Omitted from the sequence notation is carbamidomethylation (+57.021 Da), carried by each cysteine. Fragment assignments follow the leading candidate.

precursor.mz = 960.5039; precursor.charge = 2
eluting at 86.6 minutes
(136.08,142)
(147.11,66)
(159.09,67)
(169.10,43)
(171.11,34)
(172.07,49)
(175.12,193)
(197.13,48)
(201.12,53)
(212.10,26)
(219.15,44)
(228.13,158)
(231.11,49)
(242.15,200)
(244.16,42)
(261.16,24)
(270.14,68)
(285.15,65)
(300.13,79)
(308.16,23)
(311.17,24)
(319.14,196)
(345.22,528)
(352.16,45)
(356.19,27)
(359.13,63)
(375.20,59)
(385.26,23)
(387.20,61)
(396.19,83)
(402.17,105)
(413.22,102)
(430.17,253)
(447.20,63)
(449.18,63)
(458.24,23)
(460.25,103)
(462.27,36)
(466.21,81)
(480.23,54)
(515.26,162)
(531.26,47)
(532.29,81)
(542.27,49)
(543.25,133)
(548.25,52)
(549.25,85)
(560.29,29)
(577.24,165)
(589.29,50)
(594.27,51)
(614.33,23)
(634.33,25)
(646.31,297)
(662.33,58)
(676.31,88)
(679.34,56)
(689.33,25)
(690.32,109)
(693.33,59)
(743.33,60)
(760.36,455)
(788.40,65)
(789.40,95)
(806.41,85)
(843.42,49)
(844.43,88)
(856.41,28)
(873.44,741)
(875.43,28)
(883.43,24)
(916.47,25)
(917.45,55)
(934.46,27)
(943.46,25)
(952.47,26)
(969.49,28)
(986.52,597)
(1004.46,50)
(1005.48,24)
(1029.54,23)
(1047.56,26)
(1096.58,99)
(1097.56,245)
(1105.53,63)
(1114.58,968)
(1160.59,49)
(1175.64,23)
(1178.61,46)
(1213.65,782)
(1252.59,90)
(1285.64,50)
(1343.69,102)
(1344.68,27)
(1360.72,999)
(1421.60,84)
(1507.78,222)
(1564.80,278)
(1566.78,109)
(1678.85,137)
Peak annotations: {"y1": 175.12, "y3": 345.22, "y4": 460.25, "y5": 589.29, "y6": 646.31, "y7": 760.36, "y8": 873.44, "y9": 986.52, "y10": 1114.58, "y11": 1213.65, "y12": 1360.72, "y13": 1507.78, "y14": 1564.80, "y15": 1678.85, "b3": 242.15, "b4": 356.19, "b5": 413.22, "b6": 560.29, "b8": 806.41, "b9": 934.46, "b10": 1047.56, "y7-NH3": 743.33, "y8-NH3": 856.41, "y9-NH3": 969.49, "y10-H2O": 1096.58, "y10-NH3": 1097.56, "y12-NH3": 1343.69, "b5-NH3": 396.19, "b6-H2O": 542.27, "b6-NH3": 543.25, "b7-H2O": 689.33, "b7-NH3": 690.32, "b8-H2O": 788.40, "b8-NH3": 789.40, "b9-H2O": 916.47, "b9-NH3": 917.45, "b10-H2O": 1029.54, "a6": 532.29, "internal-GI": 171.11, "internal-NG": 172.07, "internal-IN": 228.13, "internal-ING": 285.15, "internal-NGF": 319.14, "internal-GFF": 352.16, "internal-FVQ": 375.20, "internal-NGFF": 466.21}
Leading candidate: GAINGFFVQILNGEDGIR
Assignment confidence: confident
Formula: C86H134N24O26; Theoretical neutral mass: 1918.9901 Da; Mass error: +1.6 ppm; Explained intensity: 73%; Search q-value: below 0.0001; Organism: Nasonia vitripennis; Neutral mass: 1918.993 Da; Order taken from the database: G1-I3, G16-I17

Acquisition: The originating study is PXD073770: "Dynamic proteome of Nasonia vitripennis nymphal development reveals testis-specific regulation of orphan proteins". The sample was obtained from Nasonia vitripennis. Protease for the digest: trypsin. The spectra were recorded on Q Exactive HF.